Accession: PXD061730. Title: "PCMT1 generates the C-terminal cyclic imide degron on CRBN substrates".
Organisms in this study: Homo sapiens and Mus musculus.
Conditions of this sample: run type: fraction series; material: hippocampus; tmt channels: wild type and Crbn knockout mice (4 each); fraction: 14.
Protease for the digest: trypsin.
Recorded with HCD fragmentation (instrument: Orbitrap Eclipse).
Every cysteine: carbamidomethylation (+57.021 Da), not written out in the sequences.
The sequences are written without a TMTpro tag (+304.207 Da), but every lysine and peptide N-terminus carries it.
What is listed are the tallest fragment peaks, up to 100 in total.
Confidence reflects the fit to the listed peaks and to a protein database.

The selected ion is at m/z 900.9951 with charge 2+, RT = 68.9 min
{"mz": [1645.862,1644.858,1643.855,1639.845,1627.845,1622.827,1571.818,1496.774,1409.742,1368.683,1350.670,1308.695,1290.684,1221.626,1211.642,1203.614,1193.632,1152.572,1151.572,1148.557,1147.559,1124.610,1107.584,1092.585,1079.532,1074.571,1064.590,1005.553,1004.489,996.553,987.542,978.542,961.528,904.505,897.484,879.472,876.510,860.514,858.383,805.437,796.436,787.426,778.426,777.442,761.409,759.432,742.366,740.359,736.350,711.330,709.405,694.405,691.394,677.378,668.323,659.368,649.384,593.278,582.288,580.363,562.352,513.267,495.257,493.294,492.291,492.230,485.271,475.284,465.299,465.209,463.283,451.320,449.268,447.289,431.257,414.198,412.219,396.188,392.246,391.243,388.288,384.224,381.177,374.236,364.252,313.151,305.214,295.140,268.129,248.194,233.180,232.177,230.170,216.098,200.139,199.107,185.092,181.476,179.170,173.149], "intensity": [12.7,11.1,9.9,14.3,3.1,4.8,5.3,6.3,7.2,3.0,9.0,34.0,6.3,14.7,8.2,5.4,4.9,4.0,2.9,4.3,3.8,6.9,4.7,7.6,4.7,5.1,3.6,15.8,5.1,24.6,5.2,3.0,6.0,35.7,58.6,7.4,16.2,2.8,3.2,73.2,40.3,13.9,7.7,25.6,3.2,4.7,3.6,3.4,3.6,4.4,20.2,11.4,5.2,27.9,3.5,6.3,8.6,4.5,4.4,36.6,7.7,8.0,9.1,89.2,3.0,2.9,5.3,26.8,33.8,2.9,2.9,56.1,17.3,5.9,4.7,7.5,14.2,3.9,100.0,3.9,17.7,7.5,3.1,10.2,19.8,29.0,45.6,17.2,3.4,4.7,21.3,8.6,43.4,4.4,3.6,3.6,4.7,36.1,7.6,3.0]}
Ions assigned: 451.320 y1, 580.363 y2, 709.405 y3, 796.436 y4, 897.484 y5, 996.553 y6, 1124.610 y7, 1211.642 y8, 1308.695 y9, 1409.742 y10, 392.246 b1, 493.294 b2, 677.378 b4, 805.437 b5, 904.505 b6, 1005.553 b7, 1092.585 b8, 1221.626 b9, 1350.670 b10, 691.394 y3-H2O, 778.426 y4-H2O, 879.472 y5-H2O, 978.542 y6-H2O, 1107.584 y7-NH3, 1193.632 y8-H2O, 1290.684 y9-H2O, 475.284 b2-H2O, 659.368 b4-H2O, 787.426 b5-H2O, 987.542 b7-H2O, 1074.571 b8-H2O, 1203.614 b9-H2O, 364.252 a1, 465.299 a2, 562.352 a3, 649.384 a4, 777.442 a5, 876.510 a6, 1064.590 a8, 185.092 int. PS, 199.107 int. TP, 216.098 int. SQ, 295.140 int. PSQ-H2O, 313.151 int. PSQ, 412.219 int. PSQV, 414.198 int. TPSQ, 513.267 int. PSQVT, 305.214 whole tag
Shortlist:
#1 STPSQVTSEEK 0.99
Formula: C64[13C]14H131N15[15N]4O28
Share of listed intensity explained: 73%
Bond coverage: 10 of 10
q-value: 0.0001
Protein's organism: Mus musculus
Residues the ladder does not order: none